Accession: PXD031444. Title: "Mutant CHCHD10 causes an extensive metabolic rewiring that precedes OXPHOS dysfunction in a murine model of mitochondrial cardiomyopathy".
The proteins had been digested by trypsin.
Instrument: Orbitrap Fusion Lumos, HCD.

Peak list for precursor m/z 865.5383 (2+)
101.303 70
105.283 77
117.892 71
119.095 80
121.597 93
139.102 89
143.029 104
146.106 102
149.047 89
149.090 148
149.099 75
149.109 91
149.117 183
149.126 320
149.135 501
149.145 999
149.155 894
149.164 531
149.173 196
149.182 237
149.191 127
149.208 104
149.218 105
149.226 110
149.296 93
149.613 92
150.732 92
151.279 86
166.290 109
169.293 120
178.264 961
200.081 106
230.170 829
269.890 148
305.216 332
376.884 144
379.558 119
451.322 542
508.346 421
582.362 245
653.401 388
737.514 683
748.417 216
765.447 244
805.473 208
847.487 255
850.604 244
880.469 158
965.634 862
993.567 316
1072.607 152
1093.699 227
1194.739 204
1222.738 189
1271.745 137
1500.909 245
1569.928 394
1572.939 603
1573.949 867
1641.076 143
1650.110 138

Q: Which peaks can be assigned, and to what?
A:
451.322	y1 +K[+304.2071]
508.346	y2 +G
765.447	y4 +QE
880.469	y5 +D
993.567	y6 +I
737.514	b1 +[+304.2071]-K[+304.2071]
850.604	b2 +I
965.634	b3 +D
1093.699	b4 +Q
1222.738	b5 +E
748.417	y4-NH3
1194.739	a5
305.216	whole tag

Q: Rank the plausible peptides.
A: {"[+304.2071]-K[+304.2071]IDQEGK[+304.2071]": "near certain, 99%"}

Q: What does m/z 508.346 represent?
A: The peak at m/z 508.346 is y2: the last 2 residues (GK), charge 1+.

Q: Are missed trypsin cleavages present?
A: 1 in total, after K1.

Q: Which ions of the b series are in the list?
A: b1, b2, b3, b4 and b5.